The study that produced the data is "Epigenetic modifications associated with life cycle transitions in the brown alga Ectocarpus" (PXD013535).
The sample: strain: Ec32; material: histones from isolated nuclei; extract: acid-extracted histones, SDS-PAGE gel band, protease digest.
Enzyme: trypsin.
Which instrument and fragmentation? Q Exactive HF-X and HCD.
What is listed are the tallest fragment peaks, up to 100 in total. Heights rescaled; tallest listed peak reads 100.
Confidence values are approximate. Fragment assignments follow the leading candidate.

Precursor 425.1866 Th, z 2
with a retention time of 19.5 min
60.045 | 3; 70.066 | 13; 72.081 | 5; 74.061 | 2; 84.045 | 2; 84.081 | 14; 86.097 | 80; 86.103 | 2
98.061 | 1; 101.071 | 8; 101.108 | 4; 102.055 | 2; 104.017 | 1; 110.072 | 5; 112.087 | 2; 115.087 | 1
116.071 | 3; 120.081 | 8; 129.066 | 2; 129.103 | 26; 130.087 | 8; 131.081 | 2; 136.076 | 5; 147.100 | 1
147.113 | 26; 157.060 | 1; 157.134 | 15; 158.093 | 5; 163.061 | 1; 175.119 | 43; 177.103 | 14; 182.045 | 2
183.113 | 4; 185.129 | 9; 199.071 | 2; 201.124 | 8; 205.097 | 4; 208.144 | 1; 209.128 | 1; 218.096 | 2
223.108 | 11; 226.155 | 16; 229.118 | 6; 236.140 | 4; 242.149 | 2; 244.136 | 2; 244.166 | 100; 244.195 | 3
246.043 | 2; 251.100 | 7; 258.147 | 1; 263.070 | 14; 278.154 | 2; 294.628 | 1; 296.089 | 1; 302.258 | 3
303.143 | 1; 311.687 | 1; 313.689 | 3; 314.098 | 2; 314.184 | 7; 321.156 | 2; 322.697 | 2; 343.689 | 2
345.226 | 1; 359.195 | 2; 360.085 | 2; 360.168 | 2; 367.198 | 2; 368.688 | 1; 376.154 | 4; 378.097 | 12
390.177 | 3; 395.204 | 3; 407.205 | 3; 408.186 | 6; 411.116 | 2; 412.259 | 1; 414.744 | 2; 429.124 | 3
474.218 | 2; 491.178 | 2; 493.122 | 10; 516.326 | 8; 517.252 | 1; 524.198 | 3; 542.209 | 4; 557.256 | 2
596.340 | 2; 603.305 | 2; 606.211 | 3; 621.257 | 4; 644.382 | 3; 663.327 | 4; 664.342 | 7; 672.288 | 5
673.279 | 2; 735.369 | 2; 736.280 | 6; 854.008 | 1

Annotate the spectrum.
y1: 147.11
y2: 244.17
y3: 359.20
y4: 474.22
y5: 621.26
y6: 736.28
b2: 229.12
b3: 376.15
b4: 491.18
b5: 606.21
y1-18: 129.10
y1-17: 130.09
y2-18: 226.16
y5-64: 557.26
y6-64: 672.29
b5-64: 542.21
a2: 201.12
internal-DM(ox): 263.07
internal-DM(ox)D: 378.10
internal-DM(ox)DD: 493.12
Imm-P: 70.07
Imm-K-17: 84.08
Imm-L/I: 86.10
Imm-K: 101.11

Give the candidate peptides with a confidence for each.
LDM(ox)DDPK (confidence 99%)

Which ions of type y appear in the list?
y1, y2, y3, y4, y5 and y6.